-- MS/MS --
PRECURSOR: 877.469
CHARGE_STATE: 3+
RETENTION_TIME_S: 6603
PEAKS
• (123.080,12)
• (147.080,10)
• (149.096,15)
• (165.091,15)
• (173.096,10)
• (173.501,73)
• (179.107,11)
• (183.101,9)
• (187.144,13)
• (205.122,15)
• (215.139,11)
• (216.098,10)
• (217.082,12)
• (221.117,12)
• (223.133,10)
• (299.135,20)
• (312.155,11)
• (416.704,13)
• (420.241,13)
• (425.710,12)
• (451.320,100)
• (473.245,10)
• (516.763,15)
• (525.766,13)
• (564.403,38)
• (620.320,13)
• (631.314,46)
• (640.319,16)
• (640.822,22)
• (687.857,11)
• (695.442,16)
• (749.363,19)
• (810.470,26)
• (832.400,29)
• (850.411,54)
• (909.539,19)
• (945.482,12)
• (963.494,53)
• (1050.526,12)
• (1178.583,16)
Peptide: [+304.2071]-DAEETISQTIDTIVDMIK[+304.2071]
Confidence in the match: probable
Mods: a TMTpro tag on the N-terminus and a TMTpro tag on K18; Elemental formula: C101[13C]14H194N22[15N]4O40S; Calculated monoisotopic mass: 2629.4017 Da; Share of listed intensity explained: 55%; Backbone bonds with an ion: 12 of 17; Protein match: Collagen alpha-1(VI) chain (Col6a1, D3ZUL3); Location: 231-248; Neutral mass: 2629.385 Da; Stretches of unproven order: A2-E3, T9-I13
Assignments:
187.144  int(TI-CO)
215.139  int(TI)
216.098  int(SQ)
217.082  int(DT)
420.241  b1
451.320  y1
564.403  y2
620.320  b3
695.442  y3
749.363  b4
810.470  y4
832.400  b5-H2O
850.411  b5
909.539  y5
945.482  b6-H2O
963.494  b6
1050.526  b7
1178.583  b8

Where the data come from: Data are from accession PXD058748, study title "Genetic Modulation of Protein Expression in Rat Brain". Material from Rattus norvegicus was analysed. Sample details: material: whole brain. Digestion enzyme: trypsin. Fragment spectra were generated by HCD and measured on Orbitrap Fusion.